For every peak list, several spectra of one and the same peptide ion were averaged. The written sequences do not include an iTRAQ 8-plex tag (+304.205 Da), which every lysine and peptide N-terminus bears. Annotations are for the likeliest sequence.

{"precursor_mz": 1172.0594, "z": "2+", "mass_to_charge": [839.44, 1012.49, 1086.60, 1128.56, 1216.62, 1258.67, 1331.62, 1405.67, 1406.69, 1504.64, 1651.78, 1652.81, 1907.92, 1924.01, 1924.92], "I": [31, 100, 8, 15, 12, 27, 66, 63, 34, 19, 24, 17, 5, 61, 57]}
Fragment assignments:
- y8, 1012.49
- y10 +MD, 1258.67
- y11 +F, 1405.67
- y12 +V, 1504.64
- y13 +F, 1651.78
- y16 +GSQ, 1924.01
- b5, 839.44
- b8 +VFM, 1216.62
- b9 +D, 1331.62
- y11 13C, 1406.69
- y13 13C, 1652.81
- y16 13C, 1924.92
Putative peptide: DGSQFVFMDLTTYEETR (90%)
Mods: only the fixed ones
Elemental formula: C96[13C]7H155N24[15N]O35S
Explained intensity: 95%

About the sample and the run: Organism of origin: Arabidopsis thaliana. Fragmentation type: CID. The fragment scans are low resolution (about ±0.5 m/z).